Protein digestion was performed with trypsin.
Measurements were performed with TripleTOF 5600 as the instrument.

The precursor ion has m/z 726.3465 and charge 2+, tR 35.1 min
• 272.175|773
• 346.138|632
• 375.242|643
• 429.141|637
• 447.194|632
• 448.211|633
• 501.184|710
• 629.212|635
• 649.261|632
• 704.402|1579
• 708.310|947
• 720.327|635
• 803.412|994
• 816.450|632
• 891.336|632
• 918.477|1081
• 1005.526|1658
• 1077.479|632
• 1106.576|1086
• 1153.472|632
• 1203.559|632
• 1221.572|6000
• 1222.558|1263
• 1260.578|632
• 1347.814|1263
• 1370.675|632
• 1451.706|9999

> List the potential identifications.
MVDTSDEWIVTR [very high]

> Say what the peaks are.
346.138 [b3], 375.242 [y3], 447.194 [b4], 649.261 [b6], 918.477 [y7], 1005.526 [y8], 1077.479 [b9], 1106.576 [y9], 1203.559 [y10-H2O], 1221.572 [y10], 1451.706 [precursor]

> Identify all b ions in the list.
b3, b4, b6 and b9.

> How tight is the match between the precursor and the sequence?
By calculation the m/z is 726.3454, which means an error of +1.5 ppm.

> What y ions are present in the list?
y3, y7, y8, y9 and y10.